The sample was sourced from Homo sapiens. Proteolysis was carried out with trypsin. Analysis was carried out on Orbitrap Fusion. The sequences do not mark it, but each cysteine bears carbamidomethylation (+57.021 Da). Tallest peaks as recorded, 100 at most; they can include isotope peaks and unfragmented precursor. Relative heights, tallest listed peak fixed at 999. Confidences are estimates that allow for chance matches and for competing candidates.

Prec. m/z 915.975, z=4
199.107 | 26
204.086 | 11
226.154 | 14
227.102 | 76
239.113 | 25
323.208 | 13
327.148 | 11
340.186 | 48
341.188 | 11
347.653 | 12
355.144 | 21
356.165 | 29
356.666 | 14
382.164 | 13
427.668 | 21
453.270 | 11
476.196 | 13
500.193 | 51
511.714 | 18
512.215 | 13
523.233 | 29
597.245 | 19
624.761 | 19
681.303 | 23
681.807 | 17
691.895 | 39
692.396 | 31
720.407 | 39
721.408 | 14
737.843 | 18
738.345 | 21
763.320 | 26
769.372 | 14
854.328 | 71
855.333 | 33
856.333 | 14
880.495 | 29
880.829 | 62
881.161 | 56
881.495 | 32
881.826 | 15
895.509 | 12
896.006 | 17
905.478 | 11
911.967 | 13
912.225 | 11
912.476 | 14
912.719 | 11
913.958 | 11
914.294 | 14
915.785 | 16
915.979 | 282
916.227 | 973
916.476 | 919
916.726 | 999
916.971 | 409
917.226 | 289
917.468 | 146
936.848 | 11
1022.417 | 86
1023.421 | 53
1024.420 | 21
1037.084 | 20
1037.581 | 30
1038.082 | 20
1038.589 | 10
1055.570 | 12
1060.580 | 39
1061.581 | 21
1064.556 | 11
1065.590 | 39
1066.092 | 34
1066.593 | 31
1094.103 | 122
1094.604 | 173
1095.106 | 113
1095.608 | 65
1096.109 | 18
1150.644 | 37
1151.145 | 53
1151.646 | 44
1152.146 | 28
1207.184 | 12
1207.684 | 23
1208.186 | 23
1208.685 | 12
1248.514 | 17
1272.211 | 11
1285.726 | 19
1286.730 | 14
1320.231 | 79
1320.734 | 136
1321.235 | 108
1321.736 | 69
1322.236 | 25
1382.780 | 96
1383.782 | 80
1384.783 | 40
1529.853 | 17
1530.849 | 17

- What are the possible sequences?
  THTCPPCPAPELLGGPSVFLFPPKPKDTLMISR
Confidence: high
Next best: n/a

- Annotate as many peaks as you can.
  199.107 = int PE-28; 226.154 = int PK; 227.102 = int PE; 239.113 = b2; 323.208 = int PPK; 340.186 = int PEL; 341.188 = int PEL M+1; 347.653 = b6(2+); 355.144 = int CPP; 427.668 = b7(2+); 453.270 = int PELL; 476.196 = b8(2+); 500.193 = b4; 511.714 = b9(2+); 512.215 = b9(2+) M+1; 523.233 = int PPCPA; 597.245 = b5; 624.761 = b11(2+); 681.303 = b12(2+); 681.807 = b12(2+) M+1; 691.895 = y12(2+); 692.396 = y12(2+) M+1; 720.407 = y6; 721.408 = y6 M+1; 737.843 = b13(2+); 738.345 = b13(2+) M+1; 854.328 = b7; 855.333 = b7 M+1; 856.333 = b7 M+2; 880.495 = y24(3+); 880.829 = y24(3+) M+1; 881.161 = y24(3+) M+2; 881.495 = y24(3+) M+3; 895.509 = y15(2+); 896.006 = y15(2+) M+1; 915.979 = precursor(4+); 916.227 = precursor(4+) M+1; 916.476 = precursor(4+) M+2; 916.726 = precursor(4+) M+3; 1022.417 = b9; 1023.421 = b9 M+1; 1024.420 = b9 M+2; 1037.084 = y18(2+); 1037.581 = y18(2+) M+1; 1038.082 = y18(2+) M+2; 1038.589 = y18(2+) M+3; 1060.580 = y9; 1061.581 = y9 M+1; 1065.590 = y19(2+); 1066.092 = y19(2+) M+1; 1066.593 = y19(2+) M+2; 1094.103 = y20(2+); 1094.604 = y20(2+) M+1; 1095.106 = y20(2+) M+2; 1095.608 = y20(2+) M+3; 1150.644 = y21(2+); 1151.145 = y21(2+) M+1; 1151.646 = y21(2+) M+2; 1152.146 = y21(2+) M+3; 1207.184 = y22(2+); 1207.684 = y22(2+) M+1; 1208.186 = y22(2+) M+2; 1208.685 = y22(2+) M+3; 1248.514 = b11; 1285.726 = y11; 1286.730 = y11 M+1; 1320.231 = y24(2+); 1320.734 = y24(2+) M+1; 1321.235 = y24(2+) M+2; 1321.736 = y24(2+) M+3; 1382.780 = y12; 1383.782 = y12 M+1; 1384.783 = y12 M+2; 1529.853 = y13; 1530.849 = y13 M+1

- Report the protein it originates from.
  Immunoglobulin gamma-1 heavy chain (P0DOX5), residues 225 to 257 (other genes whose proteins hold it: 1).

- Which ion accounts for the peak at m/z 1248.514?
  The signal at m/z 1248.514 is annotated b11: the first 11 residues (THTCPPCPAPE), charge 1+.